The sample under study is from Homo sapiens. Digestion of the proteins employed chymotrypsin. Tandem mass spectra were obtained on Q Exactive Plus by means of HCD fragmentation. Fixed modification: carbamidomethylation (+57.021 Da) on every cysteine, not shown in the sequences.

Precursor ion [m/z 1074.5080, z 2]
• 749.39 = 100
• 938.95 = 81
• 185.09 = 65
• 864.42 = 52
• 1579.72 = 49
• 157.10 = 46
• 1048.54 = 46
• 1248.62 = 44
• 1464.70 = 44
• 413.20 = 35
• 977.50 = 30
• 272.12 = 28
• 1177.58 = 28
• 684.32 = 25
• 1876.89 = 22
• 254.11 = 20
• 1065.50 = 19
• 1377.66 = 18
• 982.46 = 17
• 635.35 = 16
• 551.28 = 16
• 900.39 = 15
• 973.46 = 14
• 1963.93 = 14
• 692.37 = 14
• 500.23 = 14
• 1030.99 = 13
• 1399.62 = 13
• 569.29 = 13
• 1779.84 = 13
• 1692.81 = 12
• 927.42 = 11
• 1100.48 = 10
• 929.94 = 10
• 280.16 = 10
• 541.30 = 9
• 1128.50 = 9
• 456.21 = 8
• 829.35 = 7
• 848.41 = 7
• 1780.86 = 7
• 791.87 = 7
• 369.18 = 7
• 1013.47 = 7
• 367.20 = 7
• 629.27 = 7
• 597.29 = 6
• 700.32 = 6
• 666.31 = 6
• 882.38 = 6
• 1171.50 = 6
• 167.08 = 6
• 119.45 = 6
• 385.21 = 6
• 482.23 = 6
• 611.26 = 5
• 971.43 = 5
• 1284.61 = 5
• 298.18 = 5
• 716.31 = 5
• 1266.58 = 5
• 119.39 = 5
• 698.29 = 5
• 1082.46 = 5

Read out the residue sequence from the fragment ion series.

Precursor: m/z 1074.5080; charge: 2+; neutral mass: 2147.001 Da.

With water plus a proton (19.018) as the starting point, the y ladder from the C-terminus reads:
y? 635.35: +616.33 = a stretch that the mass alone does not identify
y? 692.37: +57.02 = G
y? 749.39: +57.02 = G
y? 864.42: +115.03 = D
y? 977.50: +113.08 = L/I
y? 1048.54: +71.04 = A
y? 1177.58: +129.04 = E
y? 1248.62: +71.04 = A
y? 1377.66: +129.04 = E
y? 1464.70: +87.04 = S
y? 1579.72: +115.02 = D
y? 1692.81: +113.09 = L/I
y? 1779.84: +87.03 = S
y? 1876.89: +97.05 = P
y? 1963.93: +87.04 = S
From: last y ion; to: whole peptide (MH+); difference: 184.08 = a gap consistent with P + S

b series | from N-terminus | start H+ (1.007):
b2 185.09: +184.08 = a gap consistent with P + S
b3 272.12: +87.03 = S
b4 369.18: +97.06 = P
b5 456.21: +87.03 = S
b6 569.29: +113.08 = L/I
b7 684.32: +115.03 = D
b9 900.39: +216.07 = a gap consistent with D + T, or E + S
b10 971.43: +71.04 = A
b12 1171.50: +200.07 = a gap consistent with A + E
b14 1399.62: +228.12 = a gap consistent with D + L/I, or E + V

From these steps alone: <gap 184.08>SPSLDSEAEALDGG<gap 616.33>. Any L could be I.

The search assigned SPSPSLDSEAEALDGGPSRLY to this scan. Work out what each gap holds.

SP weighs 184.085, for the gap of 184.08.
PSRLY weighs 616.333, for the gap of 616.33.
Calculated mass 2147.002 Da; observed 2147.001 Da.

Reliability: 99%
Interpreted peaks:
- 157.10: a2
- 167.08: b2-H2O
- 185.09: b2
- 254.11: b3-H2O
- 272.12: b3
- 280.16: int PSL-H2O
- 298.18: int PSL
- 369.18: b4
- 385.21: int SPSL
- 413.20: int PSLD
- 456.21: b5
- 500.23: int PSLDS
- 541.30: a6
- 551.28: b6-H2O
- 569.29: b6
- 597.29: int PSPSLD
- 629.27: int PSLDSE
- 635.35: y5
- 666.31: b7-H2O
- 684.32: b7
- 692.37: y6
- 749.39: y7
- 864.42: y8
- 882.38: b9-H2O
- 900.39: b9
- 927.42: b19++
- 929.94: y18-H2O++
- 938.95: y18++
- 971.43: b10
- 973.46: y19-H2O++
- 977.50: y9
- 982.46: y19++
- 1030.99: y20++
- 1048.54: y10
- 1065.50: precursor-H2O++
- 1082.46: b11-H2O
- 1171.50: b12
- 1177.58: y11
- 1248.62: y12
- 1266.58: b13-H2O
- 1377.66: y13
- 1399.62: b14
- 1464.70: y14
- 1579.72: y15
- 1692.81: y16
- 1779.84: y17
- 1876.89: y18
- 1963.93: y19